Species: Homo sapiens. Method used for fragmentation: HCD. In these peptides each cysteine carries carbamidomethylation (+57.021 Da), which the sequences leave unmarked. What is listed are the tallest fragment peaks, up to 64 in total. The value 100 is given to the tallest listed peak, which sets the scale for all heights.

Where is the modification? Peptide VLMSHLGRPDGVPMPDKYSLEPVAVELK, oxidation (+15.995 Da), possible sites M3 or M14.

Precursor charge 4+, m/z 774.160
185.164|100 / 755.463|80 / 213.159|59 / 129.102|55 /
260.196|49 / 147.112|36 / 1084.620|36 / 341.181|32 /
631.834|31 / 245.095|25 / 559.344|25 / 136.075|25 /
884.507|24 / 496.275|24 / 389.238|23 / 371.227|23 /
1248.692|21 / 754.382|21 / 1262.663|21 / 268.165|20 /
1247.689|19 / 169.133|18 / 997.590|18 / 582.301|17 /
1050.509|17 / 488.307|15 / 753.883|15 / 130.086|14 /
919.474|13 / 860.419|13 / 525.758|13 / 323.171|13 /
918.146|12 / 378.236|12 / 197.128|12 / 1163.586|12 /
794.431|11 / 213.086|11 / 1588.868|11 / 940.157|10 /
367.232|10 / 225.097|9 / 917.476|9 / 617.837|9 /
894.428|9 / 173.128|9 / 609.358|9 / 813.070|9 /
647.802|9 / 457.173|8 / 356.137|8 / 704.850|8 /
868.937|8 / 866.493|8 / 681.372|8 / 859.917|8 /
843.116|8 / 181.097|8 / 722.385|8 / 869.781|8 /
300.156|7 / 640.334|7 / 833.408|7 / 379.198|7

With the modification on M14 there is a fit to b9++ at 496.275, b12++ at 631.834 and b12+ at 1262.663; with it on M3 there is not. M14 is the modified position, so the peptide reads VLMSHLGRPDGVPM[Oxidation]PDKYSLEPVAVELK.

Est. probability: 99%
Fragment annotation:
- y1-H2O+, 129.102
- y1-NH3+, 130.086
- imm(Y), 136.075
- y1+, 147.112
- int. VP-CO, 169.133
- a2+, 185.164
- int. VP, 197.128
- int. PD, 213.086
- b2+, 213.159
- int. SH, 225.097
- int. PM[Oxidation], 245.095
- y2+, 260.196
- int. PVA, 268.165
- int. AVE, 300.156
- int. PDK, 341.181
- int. MSH, 356.137
- int. PVAV, 367.232
- y3-H2O+, 371.227
- y7++, 378.236
- int. KYS, 379.198
- y3+, 389.238
- int. PM[Oxidation]PD, 457.173
- y4+, 488.307
- b9++, 496.275
- y5+, 559.344
- b11++, 582.301
- int. PVAVEL, 609.358
- b12++, 631.834
- b6+, 681.372
- b14++, 753.883
- b14++ M+1, 754.382
- y7+, 755.463
- y14++, 794.431
- b16++, 859.917
- b16++ M+1, 860.419
- y8-H2O+, 866.493
- y8+, 884.507
- y25+++, 917.476
- y9+, 997.590
- y10+, 1084.620
- b11+, 1163.586
- y11+, 1247.689
- y11+ M+1, 1248.692
- b12+, 1262.663